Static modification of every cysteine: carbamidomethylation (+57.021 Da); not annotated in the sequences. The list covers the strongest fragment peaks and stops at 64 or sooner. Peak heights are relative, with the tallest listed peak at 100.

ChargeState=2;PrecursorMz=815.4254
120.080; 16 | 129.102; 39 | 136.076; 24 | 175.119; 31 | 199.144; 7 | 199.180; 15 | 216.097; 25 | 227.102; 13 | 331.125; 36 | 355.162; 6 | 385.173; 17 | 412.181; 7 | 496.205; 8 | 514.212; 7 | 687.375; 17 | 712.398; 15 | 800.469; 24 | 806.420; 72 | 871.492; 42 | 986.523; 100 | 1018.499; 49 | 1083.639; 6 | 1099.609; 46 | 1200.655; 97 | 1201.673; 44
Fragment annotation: {"175.12": "y1", "687.38": "y6", "800.47": "y7", "871.49": "y8", "986.52": "y9", "1099.61": "y10", "1200.66": "y11", "216.10": "b2", "331.13": "b3", "412.18": "b4-H2O", "514.21": "b5-NH3", "806.42": "precursor-H2O++"}
Best match: QSDVTLDALQEALAR (confidence 99%)
Precursor error: -0.4 ppm; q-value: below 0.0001; From protein: CHAD domain-containing protein (PP_2307, Q88KI3); Residues: 240-254; Residues the ladder does not order: Q1-S2, Q10-A14

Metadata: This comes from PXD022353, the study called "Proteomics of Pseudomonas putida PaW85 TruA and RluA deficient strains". The analysed material came from Pseudomonas putida KT2440. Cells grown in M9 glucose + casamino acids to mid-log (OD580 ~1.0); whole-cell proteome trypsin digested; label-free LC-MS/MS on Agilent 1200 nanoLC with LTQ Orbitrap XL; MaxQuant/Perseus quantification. Sample conditions: strain: PaW85 (KT2440 isogenic); material: whole cells; genotype: wild type; medium: M9 glucose + casamino acids; time: mid-log phase. Digestion protease: trypsin. Mass spectrometer: LTQ Orbitrap XL.